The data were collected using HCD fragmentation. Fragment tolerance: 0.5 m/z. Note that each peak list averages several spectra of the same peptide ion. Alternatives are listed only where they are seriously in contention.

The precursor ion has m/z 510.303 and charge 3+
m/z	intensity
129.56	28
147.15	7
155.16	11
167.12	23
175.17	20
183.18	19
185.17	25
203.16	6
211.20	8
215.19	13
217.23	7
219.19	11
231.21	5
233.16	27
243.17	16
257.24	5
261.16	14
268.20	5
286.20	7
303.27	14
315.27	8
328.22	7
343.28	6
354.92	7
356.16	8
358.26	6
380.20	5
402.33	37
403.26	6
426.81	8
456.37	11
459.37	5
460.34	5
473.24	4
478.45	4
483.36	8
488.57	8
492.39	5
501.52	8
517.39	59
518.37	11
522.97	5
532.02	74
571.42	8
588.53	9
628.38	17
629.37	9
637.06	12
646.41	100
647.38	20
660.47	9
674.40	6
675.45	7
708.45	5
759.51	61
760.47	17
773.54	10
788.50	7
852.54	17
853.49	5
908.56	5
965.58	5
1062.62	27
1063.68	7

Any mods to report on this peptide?
No, none to report.

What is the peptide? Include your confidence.
#1 KKPLPLGSHDIAPR, 0.99

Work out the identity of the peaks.
532.02  y10^2
402.33  b8-H2O^2
129.56  b2^2
1062.62  y10
175.17  y1
852.54  y8
637.06  y12^2
456.37  y4
660.47  b6-NH3
588.53  y11^2
571.42  y5
426.81  y8^2
483.36  y9^2
286.20  y5^2
1063.68  y10 iso1
343.28  y3
708.45  y6
965.58  y9
853.49  y8 iso1
257.24  b2

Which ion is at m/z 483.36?
At m/z 483.36 the ion is y9^2, which denotes the last 9 residues (LGSHDIAPR), charge 2+.

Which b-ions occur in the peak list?
b2.